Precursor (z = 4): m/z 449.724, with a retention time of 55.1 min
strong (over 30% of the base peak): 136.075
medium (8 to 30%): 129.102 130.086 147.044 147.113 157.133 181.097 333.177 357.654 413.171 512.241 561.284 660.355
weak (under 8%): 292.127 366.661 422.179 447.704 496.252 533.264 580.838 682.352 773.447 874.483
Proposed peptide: YQGGHNAGHTLVIDGEK (prob. 0.90)
Elemental formula: C77H118N24O26; Calculated mass: 1794.8649 Da; Share of listed intensity explained: 68%; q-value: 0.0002; Source protein: Adenylosuccinate synthetase (purA, A0A2Z4RMY0); Protein positions: 34-50
Identified fragments: 129.102 is y1-H2O+ | 130.086 is y1-NH3+ | 136.075 is immonium Y | 147.113 is y1+ | 292.127 is b2+ | 333.177 is y3+ | 561.284 is y5+ | 660.355 is y6+ | 773.447 is y7+ | 874.483 is y8+

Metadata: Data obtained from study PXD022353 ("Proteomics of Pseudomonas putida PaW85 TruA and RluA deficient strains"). Organism(s): Pseudomonas putida KT2440. Sample conditions: strain: PaW85 (KT2440 isogenic); material: whole cells; genotype: wild type; medium: M9 glucose + casamino acids; time: mid-log phase. The protein sample was treated with trypsin for digestion. Which instrument? LTQ Orbitrap XL.